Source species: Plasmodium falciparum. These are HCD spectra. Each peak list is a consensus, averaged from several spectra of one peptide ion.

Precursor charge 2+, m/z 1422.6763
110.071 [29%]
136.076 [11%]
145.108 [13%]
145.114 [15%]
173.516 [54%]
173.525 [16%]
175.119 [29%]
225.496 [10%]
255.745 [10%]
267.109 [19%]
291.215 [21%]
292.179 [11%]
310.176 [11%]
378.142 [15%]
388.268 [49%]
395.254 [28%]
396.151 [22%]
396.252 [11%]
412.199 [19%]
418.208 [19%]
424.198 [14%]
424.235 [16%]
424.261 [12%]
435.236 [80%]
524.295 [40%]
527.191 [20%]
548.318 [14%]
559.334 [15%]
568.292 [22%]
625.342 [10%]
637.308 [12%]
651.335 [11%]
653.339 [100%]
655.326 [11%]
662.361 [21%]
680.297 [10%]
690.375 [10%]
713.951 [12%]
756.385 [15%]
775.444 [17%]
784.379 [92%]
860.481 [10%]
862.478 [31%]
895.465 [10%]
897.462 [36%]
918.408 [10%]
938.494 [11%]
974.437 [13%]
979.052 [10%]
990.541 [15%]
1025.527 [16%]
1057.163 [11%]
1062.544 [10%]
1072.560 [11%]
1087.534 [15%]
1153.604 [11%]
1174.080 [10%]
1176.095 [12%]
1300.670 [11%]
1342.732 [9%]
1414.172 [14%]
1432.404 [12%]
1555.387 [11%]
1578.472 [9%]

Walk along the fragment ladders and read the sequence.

The uncharged mass of the precursor at m/z 1422.6763 (2+) is 2843.338 Da.

y series, read from the C-terminus, beginning at water plus a proton (19.018):
y1 175.119: +156.101 = R
y3 435.236: +260.117 = maybe L/I + M(+15.99), or P + Y; order not shown
y4 548.318: +113.082 = L/I
y5 662.361: +114.043 = N
y6 775.444: +113.083 = L/I
y7 862.478: +87.034 = S
y8 990.541: +128.063 = Q
y9 1153.604: +163.063 = Y
y10 1300.670: +147.066 = F
Delta mass, final y ion to intact peptide (MH+): 1543.68 = a gap (residues unknown)

b ions: N-terminus first, starting mass one proton (1.007):
b2 395.254: +394.247 = maybe H + L/I, after taking off the terminal +144.10; order not shown
b3 524.295: +129.041 = E
b4 653.339: +129.044 = E
b5 784.379: +131.040 = M
b6 897.462: +113.083 = L/I
b7 1025.527: +128.065 = Q

Given the precursor mass, the b ion at 1025.527 and the y ion at 1300.670 break bonds that are 519.16 apart: a gap (residues unknown)

Together the steps give <gap 394.247>EEMLQ<gap 519.16>FYQSLNL<gap 260.117>R, with each open stretch written as its mass. Any L could be I.

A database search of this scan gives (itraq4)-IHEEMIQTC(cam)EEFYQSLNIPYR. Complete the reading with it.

(itraq4)-IH accounts for the 394.247 gap (calc. 394.245).
TC(cam)EE accounts for the 519.16 gap (calc. 519.164).
PY accounts for the 260.117 gap (calc. 260.116).
The peptide's calculated mass is 2843.338 Da.

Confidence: confident, 99%
Matched peaks:
- 175.119: y1
- 435.236: y3
- 548.318: y4
- 662.361: y5
- 775.444: y6
- 862.478: y7
- 990.541: y8
- 1153.604: y9
- 1300.670: y10
- 395.254: b2
- 524.295: b3
- 653.339: b4
- 784.379: b5
- 897.462: b6
- 1025.527: b7
- 418.208: y3-NH3
- 625.342: a4
- 756.385: a5
- 1414.172: p-NH3(2+)
- 267.109: internal HE
- 378.142: internal HEE-H2O
- 396.151: internal HEE
- 527.191: internal HEEM
- 110.071: immonium H
- 136.076: immonium Y
- 145.108: cleaved tag
- 396.252: b2+i